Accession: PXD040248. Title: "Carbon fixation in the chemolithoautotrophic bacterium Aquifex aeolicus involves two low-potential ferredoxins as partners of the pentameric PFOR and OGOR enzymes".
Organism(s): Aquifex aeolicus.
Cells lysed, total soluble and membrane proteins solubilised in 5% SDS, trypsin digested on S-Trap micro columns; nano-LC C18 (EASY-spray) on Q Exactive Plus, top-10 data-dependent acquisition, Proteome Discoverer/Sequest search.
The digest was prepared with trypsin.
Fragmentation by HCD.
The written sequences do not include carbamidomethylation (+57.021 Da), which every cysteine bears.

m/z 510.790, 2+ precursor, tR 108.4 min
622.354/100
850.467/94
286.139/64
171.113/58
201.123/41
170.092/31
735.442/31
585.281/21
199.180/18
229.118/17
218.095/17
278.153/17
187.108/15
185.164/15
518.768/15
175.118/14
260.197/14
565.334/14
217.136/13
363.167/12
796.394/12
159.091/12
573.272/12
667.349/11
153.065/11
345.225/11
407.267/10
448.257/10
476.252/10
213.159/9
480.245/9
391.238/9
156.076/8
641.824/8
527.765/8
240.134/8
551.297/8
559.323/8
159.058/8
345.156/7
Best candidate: GIDIGGTFIK
ID confidence: secure
Could also be: none close
Source protein: Transcriptional regulator (NagC/XylR family) (xylR, O67468); Position in protein: 4-13; Organism: Aquifex aeolicus
Peak annotations: 260.197: y2+, 407.267: y3+, 565.334: y5+, 622.354: y6+, 735.442: y7+, 850.467: y8+, 171.113: b2+, 286.139: b3+, 201.123: internal ID-CO, 229.118: internal ID, 363.167: internal GGTF